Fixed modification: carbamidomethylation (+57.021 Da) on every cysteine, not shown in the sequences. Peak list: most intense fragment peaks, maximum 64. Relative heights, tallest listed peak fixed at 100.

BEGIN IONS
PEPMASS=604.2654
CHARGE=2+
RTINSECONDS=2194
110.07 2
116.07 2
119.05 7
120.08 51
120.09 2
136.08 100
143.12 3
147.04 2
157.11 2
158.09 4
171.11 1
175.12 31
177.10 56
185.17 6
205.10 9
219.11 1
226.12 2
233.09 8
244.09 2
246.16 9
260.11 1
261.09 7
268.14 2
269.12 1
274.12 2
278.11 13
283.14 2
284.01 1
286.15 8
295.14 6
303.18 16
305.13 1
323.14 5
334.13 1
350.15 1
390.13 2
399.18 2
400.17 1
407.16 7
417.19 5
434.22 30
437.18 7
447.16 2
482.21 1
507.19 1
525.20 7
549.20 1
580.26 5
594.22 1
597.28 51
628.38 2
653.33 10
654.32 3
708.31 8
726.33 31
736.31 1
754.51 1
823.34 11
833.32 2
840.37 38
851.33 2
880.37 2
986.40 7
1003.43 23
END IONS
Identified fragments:
mz,ion
120.08,immonium F
136.08,immonium Y
157.11,y1-H2O
158.09,y1-NH3
175.12,y1
177.10,a2
205.10,b2
244.09,internal-NE
260.11,internal-MQ
278.11,internal-YN
286.15,y2-NH3
303.18,y2
350.15,b3-H2O
407.16,internal-YNE
417.19,y3-NH3
434.22,y3
580.26,y4-NH3
594.22,b5-NH3
597.28,y4
708.31,y5-H2O
726.33,y5
823.34,y6-NH3
840.37,y6
986.40,y7-NH3
1003.43,y7
First choice: GFYNEYMQR (99%)
Modified residues: none | Molecular formula: C54H74N14O16S | Calculated mass: 1206.5128 Da | Precursor mass error: +2.9 ppm | Intensity explained: 81% | Source protein: Phosphoethanolamine/phosphocholine phosphatase (PHOSPHO1, Q8TCT1) | Residues: 66-74 | Organism: Homo sapiens | Measured neutral mass: 1206.516 Da | Order taken from the database: G1-F2

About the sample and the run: The sample under study is from Homo sapiens. The spectra were recorded with HCD fragmentation.